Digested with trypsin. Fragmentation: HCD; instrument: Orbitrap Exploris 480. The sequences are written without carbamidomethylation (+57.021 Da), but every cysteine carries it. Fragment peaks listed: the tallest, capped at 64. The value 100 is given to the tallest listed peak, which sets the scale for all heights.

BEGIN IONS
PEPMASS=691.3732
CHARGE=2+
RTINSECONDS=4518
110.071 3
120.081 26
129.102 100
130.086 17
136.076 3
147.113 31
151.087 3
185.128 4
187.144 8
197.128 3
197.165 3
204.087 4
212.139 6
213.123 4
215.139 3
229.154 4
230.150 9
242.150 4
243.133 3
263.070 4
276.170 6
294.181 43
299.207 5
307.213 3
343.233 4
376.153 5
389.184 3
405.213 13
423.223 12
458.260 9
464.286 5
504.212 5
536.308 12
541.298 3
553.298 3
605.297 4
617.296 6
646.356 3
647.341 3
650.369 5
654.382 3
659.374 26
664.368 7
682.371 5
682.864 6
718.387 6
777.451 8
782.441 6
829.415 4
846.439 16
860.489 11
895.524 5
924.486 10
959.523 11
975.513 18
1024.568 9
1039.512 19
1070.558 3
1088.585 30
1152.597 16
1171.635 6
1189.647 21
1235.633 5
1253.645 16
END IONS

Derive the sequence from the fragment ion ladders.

The precursor at m/z 691.3732 with charge 2+ has a neutral mass of 1380.732 Da.

y ladder (C-terminus first), start = water + proton (19.018):
y1 147.113: +128.095 = K
y2 294.181: +147.068 = F
y3 423.223: +129.042 = E
y4 536.308: +113.085 = L/I
y5 664.368: +128.060 = Q
y6 777.451: +113.083 = L/I
y7 924.486: +147.035 = M(+15.99)
y8 1039.512: +115.026 = D
y9 1152.597: +113.085 = L/I
y10 1253.645: +101.048 = T
Step from the final y ion to the whole peptide (MH+): 128.09 = K

b fragments, read from the N-terminus, starting with one proton (1.007):
b2 230.150: +229.143 = a gap consistent with K + T
b3 343.233: +113.083 = L/I
b4 458.260: +115.027 = D
b5 605.297: +147.037 = M(+15.99)
b6 718.387: +113.090 = L/I
b7 846.439: +128.052 = Q
b8 959.523: +113.084 = L/I
b10 1235.633: +276.110 = a gap consistent with E + F
How far from the last b ion to MH+ minus water? 128.10 = K

The matched sequence, KTIDM(ox)LQIEFK, has a theoretical mass of 1380.732 Da. Caveat: nothing in these steps tells L from I.

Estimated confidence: very high
Assigned peaks: 147.113 [y1] | 294.181 [y2] | 423.223 [y3] | 536.308 [y4] | 664.368 [y5] | 777.451 [y6] | 924.486 [y7] | 1039.512 [y8] | 1152.597 [y9] | 1253.645 [y10] | 230.150 [b2] | 343.233 [b3] | 458.260 [b4] | 605.297 [b5] | 718.387 [b6] | 846.439 [b7] | 959.523 [b8] | 1235.633 [b10] | 129.102 [y1-H2O] | 130.086 [y1-NH3] | 276.170 [y2-H2O] | 405.213 [y3-H2O] | 646.356 [y5-H2O] | 647.341 [y5-NH3] | 860.489 [y7-CH4SO] | 975.513 [y8-CH4SO] | 1189.647 [y10-CH4SO] | 212.139 [b2-H2O] | 213.123 [b2-NH3] | 541.298 [b5-CH4SO] | 654.382 [b6-CH4SO] | 782.441 [b7-CH4SO] | 829.415 [b7-NH3] | 895.524 [b8-CH4SO] | 1024.568 [b9-CH4SO] | 1070.558 [b9-H2O] | 1171.635 [b10-CH4SO] | 659.374 [prec-CH4SO^2] | 682.371 [prec-H2O^2] | 682.864 [prec-NH3^2] | 187.144 [int(TI-CO)] | 197.128 [int(TI-H2O)] | 215.139 [int(TI)] | 242.150 [int(LQ)] | 243.133 [int(IE)] | 263.070 [int(DM(ox))] | 376.153 [int(IDM(ox))] | 389.184 [int(M(ox)LQ)] | 504.212 [int(DM(ox)LQ)] | 120.081 [imm F]